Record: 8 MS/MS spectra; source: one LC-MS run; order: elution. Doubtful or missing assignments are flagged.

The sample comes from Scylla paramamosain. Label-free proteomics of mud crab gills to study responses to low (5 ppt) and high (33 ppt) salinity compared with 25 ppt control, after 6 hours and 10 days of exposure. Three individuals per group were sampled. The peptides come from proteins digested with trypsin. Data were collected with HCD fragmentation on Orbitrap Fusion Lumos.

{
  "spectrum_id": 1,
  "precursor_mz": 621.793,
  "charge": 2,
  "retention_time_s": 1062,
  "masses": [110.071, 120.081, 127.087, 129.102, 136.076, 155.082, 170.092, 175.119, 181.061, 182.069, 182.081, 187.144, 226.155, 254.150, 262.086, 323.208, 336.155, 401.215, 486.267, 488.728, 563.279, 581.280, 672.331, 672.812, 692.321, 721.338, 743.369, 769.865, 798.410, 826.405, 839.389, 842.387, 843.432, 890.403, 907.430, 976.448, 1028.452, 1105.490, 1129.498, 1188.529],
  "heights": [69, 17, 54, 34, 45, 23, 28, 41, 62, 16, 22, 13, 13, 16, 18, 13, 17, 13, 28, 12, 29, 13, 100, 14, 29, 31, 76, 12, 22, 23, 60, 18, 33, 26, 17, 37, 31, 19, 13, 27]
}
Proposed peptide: unidentified

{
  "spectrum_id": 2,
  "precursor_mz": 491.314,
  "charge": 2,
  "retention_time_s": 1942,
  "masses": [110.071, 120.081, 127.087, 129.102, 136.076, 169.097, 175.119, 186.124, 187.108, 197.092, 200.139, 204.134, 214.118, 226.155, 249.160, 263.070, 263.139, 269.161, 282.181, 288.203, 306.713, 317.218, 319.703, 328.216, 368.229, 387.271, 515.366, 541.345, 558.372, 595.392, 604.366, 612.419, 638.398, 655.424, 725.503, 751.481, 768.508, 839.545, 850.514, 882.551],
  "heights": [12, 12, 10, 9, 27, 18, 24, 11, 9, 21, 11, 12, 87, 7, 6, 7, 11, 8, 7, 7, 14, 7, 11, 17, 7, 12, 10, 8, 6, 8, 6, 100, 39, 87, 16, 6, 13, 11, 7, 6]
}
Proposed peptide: VNIPK[Carbamyl]VLR
Certainty: strong, 90%
Molecular formula: C44H80N14O11; Theoretical neutral mass: 980.6131 Da
Fragment matches: 175.119 (y1) | 186.124 (a2) | 197.092 (b2-NH3) | 214.118 (b2) | 269.161 (int(PK[Carbamyl])) | 288.203 (y2) | 319.703 (y5-NH3²⁺) | 328.216 (y5²⁺) | 368.229 (int(PK[Carbamyl]V)) | 387.271 (y3) | 541.345 (y4-NH3) | 558.372 (y4) | 638.398 (y5-NH3) | 655.424 (y5) | 751.481 (y6-NH3) | 768.508 (y6) | 882.551 (y7)

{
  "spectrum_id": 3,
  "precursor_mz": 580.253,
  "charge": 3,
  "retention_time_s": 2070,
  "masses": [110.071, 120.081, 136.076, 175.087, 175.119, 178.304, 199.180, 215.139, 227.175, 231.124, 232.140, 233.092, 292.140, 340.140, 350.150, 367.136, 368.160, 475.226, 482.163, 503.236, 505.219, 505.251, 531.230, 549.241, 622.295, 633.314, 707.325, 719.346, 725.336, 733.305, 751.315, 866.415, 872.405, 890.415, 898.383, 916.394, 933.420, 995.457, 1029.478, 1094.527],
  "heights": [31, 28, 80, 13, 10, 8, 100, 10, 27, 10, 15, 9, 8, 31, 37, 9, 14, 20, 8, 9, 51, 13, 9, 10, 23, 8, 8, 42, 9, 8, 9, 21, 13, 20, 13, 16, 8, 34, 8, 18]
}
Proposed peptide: YDN[Deamidated]NHVEFPFNEGR
Certainty: weak, 50%
Other candidates: YDNN[Deamidated]HVEFPFNEGR [weak, 45%]
The doubt is over which residue is modified.
Fragment matches for the first candidate: 110.071 (imm H) | 120.081 (imm F) | 136.076 (imm Y) | 175.119 (y1) | 232.140 (y2) | 367.136 (int(N[Deamidated]NH)) | 475.226 (y4) | 482.163 (int(DN[Deamidated]NH)) | 622.295 (y5) | 719.346 (y6) | 866.415 (y7) | 995.457 (y8) | 1094.527 (y9)

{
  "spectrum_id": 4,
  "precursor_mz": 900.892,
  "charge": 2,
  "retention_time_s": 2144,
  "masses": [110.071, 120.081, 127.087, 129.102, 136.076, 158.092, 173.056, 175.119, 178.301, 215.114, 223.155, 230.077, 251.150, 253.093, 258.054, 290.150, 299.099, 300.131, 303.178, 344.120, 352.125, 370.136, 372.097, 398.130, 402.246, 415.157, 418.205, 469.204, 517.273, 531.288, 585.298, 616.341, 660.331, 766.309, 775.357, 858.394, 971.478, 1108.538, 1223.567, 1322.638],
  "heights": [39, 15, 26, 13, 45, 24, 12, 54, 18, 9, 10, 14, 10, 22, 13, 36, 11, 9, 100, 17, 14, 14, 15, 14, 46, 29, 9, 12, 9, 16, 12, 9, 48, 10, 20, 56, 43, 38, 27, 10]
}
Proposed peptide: DGGNAVN[Deamidated]HLM[Oxidation]DELDAGR
Certainty: strong, 95%
Molecular formula: C71H113N23O30S; Theoretical neutral mass: 1799.7744 Da
Fragment matches: 110.071 (imm H) | 158.092 (y1-NH3) | 173.056 (b2) | 175.119 (y1) | 215.114 (y2-NH3) | 223.155 (int(HL-CO)) | 230.077 (b3) | 251.150 (int(HL)) | 253.093 (int(N[Deamidated]H)) | 300.131 (int(GGNA)) | 303.178 (y3) | 344.120 (b4) | 398.130 (b5-NH3) | 415.157 (b5) | 418.205 (y4) | 531.288 (y5) | 660.331 (y6) | 766.309 (b8) | 775.357 (y7) | 858.394 (y8-CH4SO) | 971.478 (y9-CH4SO) | 1108.538 (y10-CH4SO) | 1223.567 (y11-CH4SO) | 1322.638 (y12-CH4SO)

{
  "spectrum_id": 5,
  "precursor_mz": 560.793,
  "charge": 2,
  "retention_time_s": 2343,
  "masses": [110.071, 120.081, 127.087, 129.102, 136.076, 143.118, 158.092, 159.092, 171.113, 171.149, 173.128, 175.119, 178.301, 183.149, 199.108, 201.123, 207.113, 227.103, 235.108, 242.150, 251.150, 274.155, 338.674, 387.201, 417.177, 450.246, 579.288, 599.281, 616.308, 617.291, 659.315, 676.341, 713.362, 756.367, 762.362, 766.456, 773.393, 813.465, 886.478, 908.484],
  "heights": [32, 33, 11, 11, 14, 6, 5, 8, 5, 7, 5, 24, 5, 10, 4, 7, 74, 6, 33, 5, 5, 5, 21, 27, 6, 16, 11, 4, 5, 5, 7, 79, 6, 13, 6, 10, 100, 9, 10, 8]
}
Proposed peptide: SFLPPEFQR
Certainty: very strong, 99%
Molecular formula: C53H77N13O14; Theoretical neutral mass: 1119.5713 Da
Fragment matches: 120.081 (imm F) | 158.092 (y1-NH3) | 175.119 (y1) | 199.108 (int(PE-CO)) | 207.113 (a2) | 227.103 (int(PE)) | 235.108 (b2) | 338.674 (y5²⁺) | 387.201 (y6²⁺) | 450.246 (y3) | 579.288 (y4) | 599.281 (int(PPEFQ)) | 659.315 (y5-NH3) | 676.341 (y5) | 756.367 (y6-NH3) | 773.393 (y6) | 886.478 (y7)

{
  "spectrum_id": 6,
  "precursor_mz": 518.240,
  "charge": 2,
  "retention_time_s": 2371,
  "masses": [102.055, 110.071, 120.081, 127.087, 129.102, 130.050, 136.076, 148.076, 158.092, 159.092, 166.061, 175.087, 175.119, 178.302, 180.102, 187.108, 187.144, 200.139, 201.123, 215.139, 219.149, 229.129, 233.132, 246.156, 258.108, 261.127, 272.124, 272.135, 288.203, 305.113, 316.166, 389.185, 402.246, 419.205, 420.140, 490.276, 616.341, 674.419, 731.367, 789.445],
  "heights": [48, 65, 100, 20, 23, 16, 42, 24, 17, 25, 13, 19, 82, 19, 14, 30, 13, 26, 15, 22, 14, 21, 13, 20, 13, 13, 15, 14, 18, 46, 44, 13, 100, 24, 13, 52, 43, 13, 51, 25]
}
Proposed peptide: [Formyl]-FEDVDGVAR
Certainty: strong, 85%
Molecular formula: C44H66N12O17; Theoretical neutral mass: 1034.4669 Da
Fragment matches: 102.055 (imm E) | 120.081 (imm F) | 148.076 (a1) | 158.092 (y1-NH3) | 175.119 (y1) | 229.129 (y2-NH3) | 246.156 (y2) | 272.124 (int(VDG)) | 305.113 (b2) | 402.246 (y4) | 420.140 (b3) | 616.341 (y6) | 731.367 (y7)

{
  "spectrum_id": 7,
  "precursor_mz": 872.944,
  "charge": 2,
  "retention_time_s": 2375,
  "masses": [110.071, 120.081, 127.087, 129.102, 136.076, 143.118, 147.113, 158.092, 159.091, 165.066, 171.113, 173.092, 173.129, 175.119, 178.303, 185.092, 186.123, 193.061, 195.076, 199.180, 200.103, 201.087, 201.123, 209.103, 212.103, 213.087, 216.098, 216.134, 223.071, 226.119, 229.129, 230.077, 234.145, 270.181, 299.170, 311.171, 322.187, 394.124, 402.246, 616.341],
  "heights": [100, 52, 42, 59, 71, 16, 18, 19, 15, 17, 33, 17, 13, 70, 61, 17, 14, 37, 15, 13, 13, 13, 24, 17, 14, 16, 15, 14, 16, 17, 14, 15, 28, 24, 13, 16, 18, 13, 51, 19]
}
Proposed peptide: unknown

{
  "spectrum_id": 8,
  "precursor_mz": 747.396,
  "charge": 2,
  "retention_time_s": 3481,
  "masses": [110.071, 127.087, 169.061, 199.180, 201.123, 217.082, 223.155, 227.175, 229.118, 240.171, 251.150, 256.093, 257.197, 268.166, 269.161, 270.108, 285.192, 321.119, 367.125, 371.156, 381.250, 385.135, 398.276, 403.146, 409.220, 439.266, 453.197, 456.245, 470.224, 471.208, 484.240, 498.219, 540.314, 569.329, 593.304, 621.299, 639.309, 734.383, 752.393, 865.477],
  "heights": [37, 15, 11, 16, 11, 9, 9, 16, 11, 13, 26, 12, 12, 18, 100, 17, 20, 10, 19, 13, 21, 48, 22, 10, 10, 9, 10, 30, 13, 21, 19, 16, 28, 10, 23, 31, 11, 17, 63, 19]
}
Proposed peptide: EGTDLLLPDTGLHL
Certainty: strong, 90%
Molecular formula: C66H108N16O23; Theoretical neutral mass: 1492.7773 Da
Fragment matches: 110.071 (imm H) | 169.061 (b2-H2O) | 199.180 (int(LL-CO)) | 201.123 (int(DL-CO)) | 217.082 (int(TD)) | 227.175 (int(LL)) | 229.118 (int(DL)) | 251.150 (y2-H2O) | 269.161 (y2) | 270.108 (b3-H2O) | 371.156 (int(PDTG)) | 385.135 (b4-H2O) | 403.146 (b4) | 409.220 (int(TGLH)) | 439.266 (y4) | 484.240 (int(PDTGL)) | 498.219 (b5-H2O) | 540.314 (y5) | 621.299 (int(PDTGLH)) | 734.383 (y7-H2O) | 752.393 (y7) | 865.477 (y8)